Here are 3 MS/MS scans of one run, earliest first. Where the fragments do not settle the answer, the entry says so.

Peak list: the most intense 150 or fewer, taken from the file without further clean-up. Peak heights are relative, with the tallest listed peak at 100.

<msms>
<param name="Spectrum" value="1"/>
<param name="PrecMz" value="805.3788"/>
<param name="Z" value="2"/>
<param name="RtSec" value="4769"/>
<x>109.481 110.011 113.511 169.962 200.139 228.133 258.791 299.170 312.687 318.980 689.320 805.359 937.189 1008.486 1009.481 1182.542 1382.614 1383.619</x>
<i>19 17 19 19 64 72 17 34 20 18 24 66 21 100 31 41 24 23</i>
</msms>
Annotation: y9 (1008.486), y11 (1182.542), y13 (1382.614), b2 (228.133), b3 (299.170), a2 (200.139), y9 isotope (1009.481), y13 isotope (1383.619)
Suggested sequence: NLAESSPYTSAQDAR (0.90)
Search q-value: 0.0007
Protein: Apoptosis inhibitor 5 (LOC112280599, A0A7I4D9Z4)
Species: Physcomitrium patens

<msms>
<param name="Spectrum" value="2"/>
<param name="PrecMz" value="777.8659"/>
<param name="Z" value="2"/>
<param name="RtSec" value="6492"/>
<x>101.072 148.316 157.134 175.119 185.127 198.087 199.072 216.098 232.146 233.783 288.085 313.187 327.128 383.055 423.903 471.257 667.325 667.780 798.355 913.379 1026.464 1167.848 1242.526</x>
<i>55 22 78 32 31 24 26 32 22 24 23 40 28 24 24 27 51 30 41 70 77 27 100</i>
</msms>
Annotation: y1 (175.119), y5 (667.325), y6 (798.355), y7 (913.379), y8 (1026.464), y10 (1242.526), b2 (185.127), b3 (313.187), a2 (157.134), int. QS-H2O (198.087), int. QS (216.098), immonium Q (101.072)
Suggested sequence: AIQSELDMSYNQR (0.99)
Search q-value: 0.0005
Protein: Glucose-6-phosphate 1-dehydrogenase (LOC112276726, A0A2K1IG21)
Species: Physcomitrium patens

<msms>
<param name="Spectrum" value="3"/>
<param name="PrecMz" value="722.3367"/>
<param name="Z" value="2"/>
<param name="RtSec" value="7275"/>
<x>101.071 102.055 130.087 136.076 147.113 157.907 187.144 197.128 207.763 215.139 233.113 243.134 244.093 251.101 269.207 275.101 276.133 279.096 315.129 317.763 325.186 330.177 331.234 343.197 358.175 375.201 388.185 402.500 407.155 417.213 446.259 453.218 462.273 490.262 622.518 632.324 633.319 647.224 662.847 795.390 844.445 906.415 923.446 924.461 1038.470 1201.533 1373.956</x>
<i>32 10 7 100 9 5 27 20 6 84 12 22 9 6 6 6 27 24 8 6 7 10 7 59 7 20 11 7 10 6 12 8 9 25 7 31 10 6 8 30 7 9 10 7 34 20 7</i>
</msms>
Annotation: y1 (147.113), y3 (331.234), y4 (446.259), y6 (632.324), y7 (795.390), y8 (923.446), y9 (1038.470), y10 (1201.533), b2 (243.134), y1-NH3 (130.087), y8-NH3 (906.415), y8-H2O++ (453.218), b3-H2O (388.185), a1 (102.055), a2 (215.139), int. DQ (244.093), int. YD-CO (251.101), int. YD (279.096), int. YDQ (407.155), immonium Q (101.071), immonium Y (136.076)
Suggested sequence: ELYDQYGEDALK (0.80) / EIYDQYGEDALK (0.15)
These differ only by I and L, which have the same mass.

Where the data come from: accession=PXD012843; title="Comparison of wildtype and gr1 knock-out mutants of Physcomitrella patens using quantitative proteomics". Species of origin: Physcomitrium patens. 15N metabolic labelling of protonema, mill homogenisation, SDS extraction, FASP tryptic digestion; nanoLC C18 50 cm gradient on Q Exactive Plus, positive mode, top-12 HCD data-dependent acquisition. Sample conditions: material: protonema; treatment: high light; time: 1 h; mixed genotypes: wild type background (plastid roGFP2 sensor line) and gr1 knockout. Protease for the digest: trypsin. Fragmentation technique: HCD.